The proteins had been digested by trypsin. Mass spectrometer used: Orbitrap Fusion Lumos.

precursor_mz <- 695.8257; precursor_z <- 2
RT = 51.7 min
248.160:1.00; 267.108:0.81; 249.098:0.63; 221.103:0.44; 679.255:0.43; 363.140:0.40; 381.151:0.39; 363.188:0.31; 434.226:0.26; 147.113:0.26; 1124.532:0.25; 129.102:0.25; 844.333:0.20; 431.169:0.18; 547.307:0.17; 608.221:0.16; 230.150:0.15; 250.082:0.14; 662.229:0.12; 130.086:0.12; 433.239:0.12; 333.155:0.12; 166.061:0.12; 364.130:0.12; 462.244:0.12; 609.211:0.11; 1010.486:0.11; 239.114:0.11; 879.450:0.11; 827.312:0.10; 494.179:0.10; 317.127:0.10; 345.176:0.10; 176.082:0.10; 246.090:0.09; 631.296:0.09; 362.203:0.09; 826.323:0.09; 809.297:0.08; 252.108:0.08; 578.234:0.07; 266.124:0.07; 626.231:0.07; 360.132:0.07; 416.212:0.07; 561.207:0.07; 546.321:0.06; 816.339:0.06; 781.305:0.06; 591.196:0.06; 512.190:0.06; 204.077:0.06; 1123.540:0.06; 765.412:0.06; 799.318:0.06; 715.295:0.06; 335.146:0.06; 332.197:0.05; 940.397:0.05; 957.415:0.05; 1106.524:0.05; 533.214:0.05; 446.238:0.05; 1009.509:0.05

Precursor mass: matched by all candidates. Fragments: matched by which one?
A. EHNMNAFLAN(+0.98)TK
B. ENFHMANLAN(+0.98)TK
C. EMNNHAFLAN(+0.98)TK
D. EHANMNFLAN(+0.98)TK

Candidate A.

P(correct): 0.98
Labelled peaks: y_1-H2O (129.102), y_1-NH3 (130.086), y_1 (147.113), y_2-H2O (230.150), a_2 (239.114), int(NM) (246.090), y_2 (248.160), b_2-H2O (249.098), int(HN) (252.108), b_2 (267.108), int(MNA) (317.127), int(AFL) (332.197), int(NAF) (333.155), y_3-H2O (345.176), int(NMN) (360.132), b_3-H2O (363.140), y_3 (363.188), b_3-NH3 (364.130), b_3 (381.151), y_4-H2O (416.212), int(NMNA) (431.169), y_4 (434.226), int(NAFL) (446.238), b_4-H2O (494.179), b_4 (512.190), y_5 (547.307), b_5-H2O (608.221), b_5-NH3 (609.211), b_5 (626.231), y_11^2 (631.296), b_6-H2O (679.255), y_7 (765.412), a_7 (816.339), b_7-H2O (826.323), b_7-NH3 (827.312), b_7 (844.333), y_8 (879.450), b_8-NH3 (940.397), b_8 (957.415), y_9 (1010.486), y_10-H2O (1106.524), y_10 (1124.532)